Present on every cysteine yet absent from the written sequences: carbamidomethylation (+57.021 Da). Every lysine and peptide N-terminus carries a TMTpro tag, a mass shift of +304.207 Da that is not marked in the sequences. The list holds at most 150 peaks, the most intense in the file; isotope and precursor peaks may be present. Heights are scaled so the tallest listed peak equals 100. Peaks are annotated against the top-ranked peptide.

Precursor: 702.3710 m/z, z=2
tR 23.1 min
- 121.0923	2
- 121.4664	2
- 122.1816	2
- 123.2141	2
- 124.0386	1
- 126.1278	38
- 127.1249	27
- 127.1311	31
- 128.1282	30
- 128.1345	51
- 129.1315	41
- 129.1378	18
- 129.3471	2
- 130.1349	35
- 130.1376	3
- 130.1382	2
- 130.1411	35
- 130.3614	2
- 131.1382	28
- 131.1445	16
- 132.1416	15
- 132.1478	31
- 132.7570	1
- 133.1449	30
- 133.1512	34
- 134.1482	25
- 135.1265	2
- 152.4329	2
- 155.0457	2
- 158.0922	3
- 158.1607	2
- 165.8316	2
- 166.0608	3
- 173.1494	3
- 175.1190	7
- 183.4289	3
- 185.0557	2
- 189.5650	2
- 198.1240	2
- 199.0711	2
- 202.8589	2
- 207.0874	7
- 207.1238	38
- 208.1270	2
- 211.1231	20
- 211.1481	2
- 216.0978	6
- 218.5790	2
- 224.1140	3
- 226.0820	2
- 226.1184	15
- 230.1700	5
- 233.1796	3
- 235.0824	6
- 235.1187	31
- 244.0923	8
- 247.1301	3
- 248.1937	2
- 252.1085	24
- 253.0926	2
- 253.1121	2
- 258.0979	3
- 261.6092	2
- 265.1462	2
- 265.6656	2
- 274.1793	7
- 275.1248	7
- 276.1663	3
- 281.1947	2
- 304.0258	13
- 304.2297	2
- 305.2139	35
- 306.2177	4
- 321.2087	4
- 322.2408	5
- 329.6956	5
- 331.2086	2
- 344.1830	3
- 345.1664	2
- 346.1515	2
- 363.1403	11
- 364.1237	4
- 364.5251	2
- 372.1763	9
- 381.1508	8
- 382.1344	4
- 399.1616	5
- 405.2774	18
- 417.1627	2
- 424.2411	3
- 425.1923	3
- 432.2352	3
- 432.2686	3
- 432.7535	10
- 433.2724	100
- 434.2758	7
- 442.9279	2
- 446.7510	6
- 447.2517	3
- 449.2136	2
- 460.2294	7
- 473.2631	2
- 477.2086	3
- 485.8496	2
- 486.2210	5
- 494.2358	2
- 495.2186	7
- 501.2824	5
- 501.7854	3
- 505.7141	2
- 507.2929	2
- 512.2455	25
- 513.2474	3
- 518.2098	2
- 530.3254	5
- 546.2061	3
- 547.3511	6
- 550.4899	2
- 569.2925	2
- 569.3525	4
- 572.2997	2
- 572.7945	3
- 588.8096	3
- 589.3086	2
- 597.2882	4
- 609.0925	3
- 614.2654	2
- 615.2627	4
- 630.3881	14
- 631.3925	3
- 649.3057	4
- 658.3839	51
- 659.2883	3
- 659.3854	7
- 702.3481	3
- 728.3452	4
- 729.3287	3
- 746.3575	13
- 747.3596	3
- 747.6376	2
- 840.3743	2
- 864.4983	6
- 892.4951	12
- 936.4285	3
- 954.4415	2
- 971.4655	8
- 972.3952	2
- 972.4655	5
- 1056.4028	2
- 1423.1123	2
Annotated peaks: 512.2455 = y4, 649.3057 = y5 +H, 746.3575 = y6 +P, 971.4655 = y8 +PQ, 433.2724 = b1 +Q, 530.3254 = b2 +P, 658.3839 = b3 +Q, 892.4951 = b5 +PH, 446.7510 = b5^2+, 572.2997 = b7^2+ +HN, 494.2358 = y4-H2O, 495.2186 = y4-NH3, 728.3452 = y6-H2O, 729.3287 = y6-NH3, 954.4415 = y8-NH3, 405.2774 = a1, 630.3881 = a3, 864.4983 = a5, 363.1403 = internal HNE-H2O, 372.1763 = internal PHH, 381.1508 = internal HNE, 460.2294 = internal PQPH, 486.2210 = internal PHHN, 518.2098 = internal HHNE, 597.2882 = internal PQPHH, 615.2627 = internal PHHNE, 305.2139 = cleaved tag, 126.1278 = tag reporter, 127.1249 = tag reporter, 127.1311 = tag reporter, 128.1282 = tag reporter, 128.1345 = tag reporter, 129.1315 = tag reporter, 129.1378 = tag reporter, 130.1349 = tag reporter, 130.1376 = tag reporter, 130.1382 = tag reporter, 130.1411 = tag reporter, 131.1382 = tag reporter, 131.1445 = tag reporter, 132.1416 = tag reporter, 132.1478 = tag reporter, 133.1449 = tag reporter, 133.1512 = tag reporter, 134.1482 = tag reporter, 306.2177 = cleaved tag M+1, 434.2758 = b1 M+1, 447.2517 = b5^2+ M+1, 513.2474 = y4 M+1, 631.3925 = a3 M+1, 659.3854 = b3 M+1, 747.3596 = y6 M+1, 972.4655 = y8 M+1
Possible peptides:
* QPQPHHNEL | 0.99
Mods: only the fixed ones
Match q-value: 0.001
Neutral mass: 1402.727 Da
Stretches of unproven order: H6-N7, E8-L9

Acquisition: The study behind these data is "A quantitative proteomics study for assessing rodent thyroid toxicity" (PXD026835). The material is from Rattus norvegicus. The protease used was trypsin. Note that the data were acquired on Q Exactive HF with HCD fragmentation.